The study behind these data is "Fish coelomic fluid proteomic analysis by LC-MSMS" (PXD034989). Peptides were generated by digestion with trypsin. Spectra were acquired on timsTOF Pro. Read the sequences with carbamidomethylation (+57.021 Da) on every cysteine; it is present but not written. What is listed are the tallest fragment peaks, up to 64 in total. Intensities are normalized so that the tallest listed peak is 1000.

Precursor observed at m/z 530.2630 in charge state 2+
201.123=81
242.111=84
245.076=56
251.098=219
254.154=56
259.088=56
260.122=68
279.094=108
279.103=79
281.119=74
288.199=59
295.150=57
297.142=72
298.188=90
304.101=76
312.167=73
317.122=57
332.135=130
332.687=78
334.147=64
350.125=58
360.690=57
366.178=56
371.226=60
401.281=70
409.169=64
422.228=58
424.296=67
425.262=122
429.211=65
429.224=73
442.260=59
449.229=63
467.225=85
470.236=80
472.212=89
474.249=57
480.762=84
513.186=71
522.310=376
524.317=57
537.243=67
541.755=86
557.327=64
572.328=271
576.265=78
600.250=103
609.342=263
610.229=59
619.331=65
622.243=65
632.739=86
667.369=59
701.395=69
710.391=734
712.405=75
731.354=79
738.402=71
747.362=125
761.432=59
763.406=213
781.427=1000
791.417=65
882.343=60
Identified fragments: y3 = 425.26; y4 = 522.31; y5 = 609.34; y6 = 710.39; y7 = 781.43; b2 = 279.09; y2-NH3 = 295.15; a2 = 251.10; ATS-H2O internal = 242.11; ATS internal = 260.12
Potential peptides:
* DYATSPLHR (99%)
Precursor mass error: -2.9 ppm
Matched intensity: 42%
Backbone bonds with an ion: 5 of 8
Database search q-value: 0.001
Residues the ladder does not order: D1-Y2, L7-R9